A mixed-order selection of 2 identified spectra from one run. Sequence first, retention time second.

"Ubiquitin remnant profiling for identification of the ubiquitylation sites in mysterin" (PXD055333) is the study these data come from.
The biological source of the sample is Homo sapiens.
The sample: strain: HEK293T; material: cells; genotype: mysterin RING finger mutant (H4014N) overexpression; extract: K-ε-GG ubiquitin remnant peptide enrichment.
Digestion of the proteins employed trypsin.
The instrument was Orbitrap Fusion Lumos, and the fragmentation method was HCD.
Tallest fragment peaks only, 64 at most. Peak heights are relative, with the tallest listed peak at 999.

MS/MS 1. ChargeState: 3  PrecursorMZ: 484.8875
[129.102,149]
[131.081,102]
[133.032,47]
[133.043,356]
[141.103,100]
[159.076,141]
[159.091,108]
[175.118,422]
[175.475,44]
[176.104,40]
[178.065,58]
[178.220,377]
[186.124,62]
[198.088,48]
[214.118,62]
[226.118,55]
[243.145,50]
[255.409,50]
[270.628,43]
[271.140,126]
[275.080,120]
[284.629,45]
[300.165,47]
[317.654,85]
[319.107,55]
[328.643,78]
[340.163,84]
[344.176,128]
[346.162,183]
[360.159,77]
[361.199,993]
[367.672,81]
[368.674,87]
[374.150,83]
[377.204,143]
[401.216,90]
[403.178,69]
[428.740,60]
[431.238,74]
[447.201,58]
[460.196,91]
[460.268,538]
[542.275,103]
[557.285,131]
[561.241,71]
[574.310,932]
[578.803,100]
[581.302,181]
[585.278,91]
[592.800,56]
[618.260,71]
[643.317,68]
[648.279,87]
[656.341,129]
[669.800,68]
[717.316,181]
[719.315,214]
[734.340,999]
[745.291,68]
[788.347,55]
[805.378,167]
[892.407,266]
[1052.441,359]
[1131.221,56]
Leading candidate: TGK(gg)C(cam)SAC(cam)NVWR
Probability correct: 0.99
Peak assignments: 131.08 [a2], 133.04 [imm(C(cam))], 159.08 [b2], 159.09 [imm(W)], 175.12 [y1], 186.12 [int. NV-28], 214.12 [int. NV], 275.08 [int. C(cam)N], 300.17 [int. GK(gg)], 319.11 [int. C(cam)SA], 344.18 [y2-17], 360.16 [b6^2], 361.20 [y2], 367.67 [y5^2], 374.15 [int. C(cam)NV], 401.22 [b3], 403.18 [int. K(gg)C(cam)], 460.20 [int. GK(gg)C(cam)], 460.27 [y3], 557.29 [y4-17], 561.24 [b4], 574.31 [y4], 648.28 [b5], 717.32 [y5-17], 719.32 [b6], 734.34 [y5], 788.35 [y6-17], 805.38 [y6], 892.41 [y7], 1052.44 [y8]
RT (min): 39.6

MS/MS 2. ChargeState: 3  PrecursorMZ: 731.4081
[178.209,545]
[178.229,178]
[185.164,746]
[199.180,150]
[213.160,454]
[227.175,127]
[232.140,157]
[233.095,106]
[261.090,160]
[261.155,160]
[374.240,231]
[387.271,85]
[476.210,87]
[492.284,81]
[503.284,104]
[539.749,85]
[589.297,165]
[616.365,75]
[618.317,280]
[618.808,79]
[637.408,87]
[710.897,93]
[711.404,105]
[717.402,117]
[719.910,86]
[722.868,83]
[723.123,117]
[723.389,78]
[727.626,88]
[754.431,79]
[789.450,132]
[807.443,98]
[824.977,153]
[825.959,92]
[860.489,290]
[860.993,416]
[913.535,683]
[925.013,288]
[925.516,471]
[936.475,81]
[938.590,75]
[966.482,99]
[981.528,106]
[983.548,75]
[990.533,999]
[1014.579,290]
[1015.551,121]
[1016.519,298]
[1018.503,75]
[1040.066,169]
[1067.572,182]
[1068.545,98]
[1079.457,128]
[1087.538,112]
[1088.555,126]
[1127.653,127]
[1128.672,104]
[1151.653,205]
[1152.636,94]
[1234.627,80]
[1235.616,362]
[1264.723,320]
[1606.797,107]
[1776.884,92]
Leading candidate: IVMEAAAK(gg)HLTPVTLELGGK
Probability correct: 0.99
Peak assignments: 185.16 [a2], 213.16 [b2], 233.10 [int. ME-28], 261.09 [int. ME], 261.16 [y3], 374.24 [y4], 503.28 [y5], 616.37 [y6], 789.45 [y14^2], 824.98 [y15^2], 860.49 [y16^2], 860.99 [y16^2 M+1], 913.54 [y9], 925.01 [y17^2], 925.52 [y17^2 M+1], 981.53 [y18-18^2], 990.53 [y18^2], 1014.58 [y10], 1040.07 [y19^2], 1264.72 [y12]
RT (min): 71.7